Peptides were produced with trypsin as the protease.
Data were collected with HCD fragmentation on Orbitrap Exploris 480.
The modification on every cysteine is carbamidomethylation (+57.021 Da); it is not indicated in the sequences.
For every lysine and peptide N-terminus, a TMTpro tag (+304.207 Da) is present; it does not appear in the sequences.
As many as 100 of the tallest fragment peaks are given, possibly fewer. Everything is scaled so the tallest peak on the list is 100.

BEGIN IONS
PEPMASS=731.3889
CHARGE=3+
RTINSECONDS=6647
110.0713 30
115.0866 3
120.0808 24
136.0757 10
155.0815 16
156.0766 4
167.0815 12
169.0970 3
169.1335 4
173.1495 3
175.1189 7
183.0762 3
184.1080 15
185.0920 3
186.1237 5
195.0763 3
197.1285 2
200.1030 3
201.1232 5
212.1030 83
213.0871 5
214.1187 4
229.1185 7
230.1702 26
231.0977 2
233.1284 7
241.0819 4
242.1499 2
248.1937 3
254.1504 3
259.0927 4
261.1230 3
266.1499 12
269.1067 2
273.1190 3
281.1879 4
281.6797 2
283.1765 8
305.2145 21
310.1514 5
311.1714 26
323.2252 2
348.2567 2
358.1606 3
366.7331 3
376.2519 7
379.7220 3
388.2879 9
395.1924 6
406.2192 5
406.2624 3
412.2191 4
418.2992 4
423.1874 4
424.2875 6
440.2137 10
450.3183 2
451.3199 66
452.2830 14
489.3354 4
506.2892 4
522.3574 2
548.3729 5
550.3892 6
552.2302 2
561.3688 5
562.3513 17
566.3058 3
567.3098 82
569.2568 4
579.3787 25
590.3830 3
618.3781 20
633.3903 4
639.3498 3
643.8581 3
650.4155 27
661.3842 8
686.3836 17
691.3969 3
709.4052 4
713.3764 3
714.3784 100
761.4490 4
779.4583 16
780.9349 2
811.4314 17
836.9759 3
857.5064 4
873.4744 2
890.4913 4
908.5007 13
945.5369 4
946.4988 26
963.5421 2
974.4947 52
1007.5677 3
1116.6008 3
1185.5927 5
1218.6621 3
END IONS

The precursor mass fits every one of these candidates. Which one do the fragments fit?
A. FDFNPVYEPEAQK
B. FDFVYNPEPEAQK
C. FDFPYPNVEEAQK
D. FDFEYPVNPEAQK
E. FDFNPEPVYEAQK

Select C (FDFPYPNVEEAQK).

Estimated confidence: 0.99
Assignments: 714.38 -> b3+, 212.10 -> internal PN, 567.31 -> b2+, 451.32 -> y1+, 974.49 -> b5+, 650.42 -> y3+, 946.50 -> a5+, 311.17 -> internal PNV, 579.38 -> y2+, 120.08 -> Imm-F, 305.21 -> cleaved tag, 811.43 -> b4+, 686.38 -> a3+, 562.35 -> y2-NH3+, 779.46 -> y4+, 184.11 -> internal PN-CO, 452.28 -> b1+, 908.50 -> y5+, 440.21 -> internal PNVE, 136.08 -> Imm-Y, 229.12 -> internal VE, 233.13 -> internal PY-CO, 424.29 -> a1+, 186.12 -> internal NV-CO, 201.12 -> internal VE-CO, 1185.59 -> b7+, 561.37 -> y2-H2O+, 761.45 -> y4-H2O+, 241.08 -> internal EE-H2O, 890.49 -> y5-H2O+, 259.09 -> internal EE, 214.12 -> internal NV, 569.26 -> internal PNVEE, 633.39 -> y3-NH3+, 1007.57 -> y6+, 200.10 -> internal AQ, 261.12 -> internal PY, 1218.66 -> y8+, 358.16 -> internal VEE, 281.68 -> y2-NH3++, 231.10 -> internal EE-CO